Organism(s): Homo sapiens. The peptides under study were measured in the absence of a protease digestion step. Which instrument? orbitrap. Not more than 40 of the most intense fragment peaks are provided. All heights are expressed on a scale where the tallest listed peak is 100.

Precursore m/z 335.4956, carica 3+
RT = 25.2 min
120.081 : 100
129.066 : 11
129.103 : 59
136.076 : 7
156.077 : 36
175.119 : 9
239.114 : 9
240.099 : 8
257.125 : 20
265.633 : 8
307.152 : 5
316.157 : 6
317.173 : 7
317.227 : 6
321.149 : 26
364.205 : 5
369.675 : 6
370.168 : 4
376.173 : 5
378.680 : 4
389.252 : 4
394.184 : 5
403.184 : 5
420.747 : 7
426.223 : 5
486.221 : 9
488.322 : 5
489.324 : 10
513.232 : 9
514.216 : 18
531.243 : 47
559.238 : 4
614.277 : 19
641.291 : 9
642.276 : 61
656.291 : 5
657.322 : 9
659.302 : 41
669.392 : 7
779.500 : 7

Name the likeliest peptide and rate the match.
QQHHQPMV
Probability: 0.98
Alternatives: none

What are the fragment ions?
ion	m/z
b2-H2O	239.114
b2-NH3	240.099
b2	257.125
b5-H2O++	321.149
b6-H2O++	369.675
b6-NH3++	370.168
b3-H2O	376.173
b6++	378.680
b3	394.184
internal QHH	403.184
b4-H2O	513.232
b4-NH3	514.216
b4	531.243
b5-H2O	641.291
b5-NH3	642.276
b5	659.302

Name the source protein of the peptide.
Protein unc-13 homolog D (UNC13D, Q70J99), residues 474 to 481.

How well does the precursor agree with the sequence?
Computed m/z 335.4959, giving -0.8 ppm error.

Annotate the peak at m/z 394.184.
m/z 394.184 = b3; the first 3 residues (QQH), charge 1+.